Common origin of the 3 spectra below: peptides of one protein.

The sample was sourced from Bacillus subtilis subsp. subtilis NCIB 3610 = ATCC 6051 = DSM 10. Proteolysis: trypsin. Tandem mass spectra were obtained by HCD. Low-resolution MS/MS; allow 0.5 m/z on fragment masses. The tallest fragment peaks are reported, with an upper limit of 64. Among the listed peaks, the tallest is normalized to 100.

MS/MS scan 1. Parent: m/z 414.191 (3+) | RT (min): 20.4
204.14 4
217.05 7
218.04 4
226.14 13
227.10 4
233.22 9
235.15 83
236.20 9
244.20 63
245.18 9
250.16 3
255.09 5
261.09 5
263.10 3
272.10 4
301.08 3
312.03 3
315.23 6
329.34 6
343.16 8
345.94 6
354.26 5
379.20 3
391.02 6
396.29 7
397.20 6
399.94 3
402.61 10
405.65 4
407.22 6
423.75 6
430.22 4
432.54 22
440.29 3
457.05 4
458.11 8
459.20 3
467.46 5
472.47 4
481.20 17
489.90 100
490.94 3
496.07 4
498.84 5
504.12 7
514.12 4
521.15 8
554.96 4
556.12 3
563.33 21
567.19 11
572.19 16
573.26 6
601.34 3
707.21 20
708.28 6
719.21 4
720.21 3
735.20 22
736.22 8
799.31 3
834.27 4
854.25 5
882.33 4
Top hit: DFDRGENYPK [0.99]
Fragment ions:
204.14 4 ?
217.05 7 ?
218.04 4 ?
226.14 13 y2-H2O
227.10 4 ?
233.22 9 ?
235.15 83 a2
236.20 9 ?
244.20 63 y2
245.18 9 ?
250.16 3 ?
255.09 5 ?
261.09 5 ?
263.10 3 b2
272.10 4 ?
301.08 3 ?
312.03 3 ?
315.23 6 ?
329.34 6 ?
343.16 8 ?
345.94 6 ?
354.26 5 y6²⁺
379.20 3 ?
391.02 6 ?
396.29 7 ?
397.20 6 ?
399.94 3 ?
402.61 10 ?
405.65 4 ?
407.22 6 y3
423.75 6 ?
430.22 4 ?
432.54 22 y7²⁺
440.29 3 ?
457.05 4 ?
458.11 8 ?
459.20 3 ?
467.46 5 ?
472.47 4 ?
481.20 17 y8-NH3²⁺ or y8-H2O²⁺
489.90 100 y8²⁺
490.94 3 ?
496.07 4 ?
498.84 5 ?
504.12 7 ?
514.12 4 ?
521.15 8 y4
554.96 4 ?
556.12 3 ?
563.33 21 y9²⁺
567.19 11 ?
572.19 16 ?
573.26 6 ?
601.34 3 ?
707.21 20 y6
708.28 6 y6 iso1
719.21 4 ?
720.21 3 ?
735.20 22 ?
736.22 8 ?
799.31 3 ?
834.27 4 b7
854.25 5 ?
882.33 4 ?

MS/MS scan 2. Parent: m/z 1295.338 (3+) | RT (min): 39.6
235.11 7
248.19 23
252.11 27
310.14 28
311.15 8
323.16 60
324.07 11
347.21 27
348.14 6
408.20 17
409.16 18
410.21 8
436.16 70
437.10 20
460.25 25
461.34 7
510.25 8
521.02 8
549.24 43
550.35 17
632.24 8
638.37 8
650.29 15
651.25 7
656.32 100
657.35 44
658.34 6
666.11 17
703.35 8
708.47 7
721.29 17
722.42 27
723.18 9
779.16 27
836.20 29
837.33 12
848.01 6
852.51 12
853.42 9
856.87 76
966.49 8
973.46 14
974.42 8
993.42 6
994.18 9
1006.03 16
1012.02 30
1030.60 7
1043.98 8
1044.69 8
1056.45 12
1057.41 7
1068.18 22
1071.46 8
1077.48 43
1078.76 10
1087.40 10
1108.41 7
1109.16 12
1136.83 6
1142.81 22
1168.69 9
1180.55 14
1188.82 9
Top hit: GGHAIITADHGNADILITESGEPHTAHTTNPVPVIVTK [0.99]
Fragment ions:
235.11 7 ?
248.19 23 y2
252.11 27 b3
310.14 28 ?
311.15 8 ?
323.16 60 b4
324.07 11 ?
347.21 27 y3
348.14 6 ?
408.20 17 a5
409.16 18 ?
410.21 8 ?
436.16 70 b5
437.10 20 b5 iso1
460.25 25 y4
461.34 7 y4 iso1
510.25 8 ?
521.02 8 ?
549.24 43 b6
550.35 17 b6 iso1
632.24 8 b7-H2O
638.37 8 y6-H2O
650.29 15 b7
651.25 7 b7 iso1
656.32 100 y6
657.35 44 y6 iso1
658.34 6 ?
666.11 17 ?
703.35 8 b8-H2O
708.47 7 ?
721.29 17 b8
722.42 27 b15²⁺
723.18 9 ?
779.16 27 b16²⁺
836.20 29 b9
837.33 12 b9 iso1
848.01 6 ?
852.51 12 y8
853.42 9 ?
856.87 76 y16²⁺
966.49 8 y9
973.46 14 b10
974.42 8 b10 iso1
993.42 6 ?
994.18 9 b20²⁺
1006.03 16 ?
1012.02 30 ?
1030.60 7 b11
1043.98 8 b31³⁺
1044.69 8 ?
1056.45 12 ?
1057.41 7 ?
1068.18 22 ?
1071.46 8 ?
1077.48 43 ?
1078.76 10 ?
1087.40 10 b22²⁺
1108.41 7 y21²⁺
1109.16 12 ?
1136.83 6 ?
1142.81 22 ?
1168.69 9 y11
1180.55 14 ?
1188.82 9 ?

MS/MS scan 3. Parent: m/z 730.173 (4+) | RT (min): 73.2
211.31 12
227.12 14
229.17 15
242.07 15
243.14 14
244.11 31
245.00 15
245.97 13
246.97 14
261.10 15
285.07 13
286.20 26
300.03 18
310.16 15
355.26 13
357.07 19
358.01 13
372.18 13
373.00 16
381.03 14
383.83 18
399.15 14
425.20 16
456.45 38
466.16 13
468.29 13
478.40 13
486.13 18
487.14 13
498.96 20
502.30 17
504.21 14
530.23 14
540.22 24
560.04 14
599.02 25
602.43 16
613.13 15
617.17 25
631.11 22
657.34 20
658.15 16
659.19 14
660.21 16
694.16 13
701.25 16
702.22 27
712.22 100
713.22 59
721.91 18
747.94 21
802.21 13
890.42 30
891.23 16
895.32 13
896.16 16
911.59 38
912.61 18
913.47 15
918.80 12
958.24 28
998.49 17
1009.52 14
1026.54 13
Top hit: EGITLREGGILGDLAPTLLDLLGVEKPK [0.99]
Fragment ions:
211.31 12 ?
227.12 14 y2-NH3
229.17 15 ?
242.07 15 ?
243.14 14 ?
244.11 31 y2
245.00 15 ?
245.97 13 ?
246.97 14 ?
261.10 15 ?
285.07 13 ?
286.20 26 ?
300.03 18 b3
310.16 15 ?
355.26 13 ?
357.07 19 ?
358.01 13 ?
372.18 13 y3
373.00 16 ?
381.03 14 ?
383.83 18 ?
399.15 14 ?
425.20 16 ?
456.45 38 ?
466.16 13 ?
468.29 13 ?
478.40 13 ?
486.13 18 ?
487.14 13 ?
498.96 20 ?
502.30 17 ?
504.21 14 ?
530.23 14 ?
540.22 24 ?
560.04 14 ?
599.02 25 b12²⁺
602.43 16 ?
613.13 15 ?
617.17 25 ?
631.11 22 ?
657.34 20 y6
658.15 16 ?
659.19 14 ?
660.21 16 ?
694.16 13 ?
701.25 16 ?
702.22 27 ?
712.22 100 ?
713.22 59 ?
721.91 18 ?
747.94 21 ?
802.21 13 ?
890.42 30 ?
891.23 16 ?
895.32 13 ?
896.16 16 ?
911.59 38 y26³⁺
912.61 18 ?
913.47 15 ?
918.80 12 ?
958.24 28 ?
998.49 17 y9
1009.52 14 ?
1026.54 13 b10

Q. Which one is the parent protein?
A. 2,3-bisphosphoglycerate-independent phosphoglycerate mutase (gpmI, P39773).

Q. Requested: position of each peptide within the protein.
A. DFDRGENYPK (279-288), GGHAIITADHGNADILITESGEPHTAHTTNPVPVIVTK (436-473), EGITLREGGILGDLAPTLLDLLGVEKPK (474-501).

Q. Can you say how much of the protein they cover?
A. Residues covered: 76; residues in the protein: 511; coverage: 15%.